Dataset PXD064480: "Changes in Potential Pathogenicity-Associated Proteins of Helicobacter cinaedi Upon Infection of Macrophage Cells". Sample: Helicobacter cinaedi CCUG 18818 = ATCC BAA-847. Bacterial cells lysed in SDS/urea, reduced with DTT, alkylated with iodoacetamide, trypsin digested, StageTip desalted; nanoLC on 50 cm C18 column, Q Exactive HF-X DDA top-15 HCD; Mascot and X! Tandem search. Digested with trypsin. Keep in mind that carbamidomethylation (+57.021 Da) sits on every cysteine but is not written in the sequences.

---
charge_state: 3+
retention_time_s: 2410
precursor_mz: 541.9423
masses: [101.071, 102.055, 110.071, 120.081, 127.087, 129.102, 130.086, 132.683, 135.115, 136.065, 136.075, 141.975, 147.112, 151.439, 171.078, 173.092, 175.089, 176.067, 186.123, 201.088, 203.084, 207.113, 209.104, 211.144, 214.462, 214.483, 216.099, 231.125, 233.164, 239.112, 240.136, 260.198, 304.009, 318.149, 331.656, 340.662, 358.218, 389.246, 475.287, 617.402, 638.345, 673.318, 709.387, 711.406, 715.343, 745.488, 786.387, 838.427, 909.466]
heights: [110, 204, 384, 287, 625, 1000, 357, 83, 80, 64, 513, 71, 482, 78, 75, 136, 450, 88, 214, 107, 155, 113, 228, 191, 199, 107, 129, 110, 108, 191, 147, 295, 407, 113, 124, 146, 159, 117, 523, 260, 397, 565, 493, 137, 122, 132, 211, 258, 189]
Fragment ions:
- 129.10: y1-H2O+
- 475.29: y4+
- 136.08: imm Y
- 709.39: y6+
- 147.11: y1+
- 638.35: y5+
- 110.07: imm H
- 130.09: y1-NH3+
- 260.20: y2+
- 120.08: imm F
- 838.43: y7+
- 786.39: b7+
- 102.06: imm E
- 909.47: y8+
- 715.34: b6+
- 101.07: imm Q
Ranked matches:
  KHFNSTAEAYSQIK (prob. 99%)
PTMs: none
Calculated mass: 1622.8053 Da
Error: -0.1 ppm
Share of listed intensity explained: 50%
Bonds covered: 7 of 13
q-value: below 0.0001
Precursor neutral mass: 1622.805 Da
Order not shown by the fragments: K1-T6, S11-Q12